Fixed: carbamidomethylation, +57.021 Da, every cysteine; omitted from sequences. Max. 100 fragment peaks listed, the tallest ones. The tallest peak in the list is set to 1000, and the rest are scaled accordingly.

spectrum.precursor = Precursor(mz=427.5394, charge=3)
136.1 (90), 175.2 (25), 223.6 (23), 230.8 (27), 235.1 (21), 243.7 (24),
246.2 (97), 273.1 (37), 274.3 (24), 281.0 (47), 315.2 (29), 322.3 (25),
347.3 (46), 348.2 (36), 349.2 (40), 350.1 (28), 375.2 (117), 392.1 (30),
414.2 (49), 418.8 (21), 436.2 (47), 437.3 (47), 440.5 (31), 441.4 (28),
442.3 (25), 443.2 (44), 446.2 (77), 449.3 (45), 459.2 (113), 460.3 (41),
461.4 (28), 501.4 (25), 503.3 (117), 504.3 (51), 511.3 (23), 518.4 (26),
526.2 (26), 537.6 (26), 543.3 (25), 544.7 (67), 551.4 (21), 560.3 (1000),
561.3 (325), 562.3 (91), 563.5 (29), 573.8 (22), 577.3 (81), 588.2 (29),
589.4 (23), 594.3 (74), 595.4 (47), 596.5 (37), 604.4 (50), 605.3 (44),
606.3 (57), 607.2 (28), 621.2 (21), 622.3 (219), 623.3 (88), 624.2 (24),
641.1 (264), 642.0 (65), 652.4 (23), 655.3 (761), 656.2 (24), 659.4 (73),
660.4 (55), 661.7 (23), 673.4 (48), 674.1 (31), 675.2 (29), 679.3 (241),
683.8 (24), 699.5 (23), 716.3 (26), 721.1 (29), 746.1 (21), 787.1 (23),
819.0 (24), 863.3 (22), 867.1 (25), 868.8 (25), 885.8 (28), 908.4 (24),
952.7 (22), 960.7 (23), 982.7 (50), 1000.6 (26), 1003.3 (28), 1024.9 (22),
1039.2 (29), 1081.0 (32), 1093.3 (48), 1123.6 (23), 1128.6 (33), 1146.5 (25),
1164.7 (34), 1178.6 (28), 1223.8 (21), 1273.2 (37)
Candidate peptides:
1. WSGQYVGGAEAR | 99%
PTMs: none; Molecular formula: C56H81N17O18; Calculated monoisotopic mass: 1279.5945 Da; Mass error: +1.4 ppm; Explained intensity: 37%; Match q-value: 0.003; Neutral mass: 1279.596 Da; Termini: one end was not made by the enzyme
Identified fragments:
y1: 175.2
y2: 246.2
y3: 375.2
y4: 446.2
y5: 503.3
y6: 560.3
y7: 659.4
b4: 459.2
b5: 622.3
imm(Y): 136.1
b4 iso1: 460.3
y6 iso1: 561.3
b5 iso1: 623.3

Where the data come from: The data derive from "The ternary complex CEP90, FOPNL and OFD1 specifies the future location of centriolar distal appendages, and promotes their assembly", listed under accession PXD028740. Species: Homo sapiens. Recorded for this sample: strain: HEK293 Flp-In T-REx; material: centrosome-nucleus complexes; extract: streptavidin pull-down (BioID). Proteins were cut into peptides with trypsin. Precursors were fragmented using CID; instrument: Orbitrap Fusion. The fragment scans are low resolution (about ±0.5 m/z).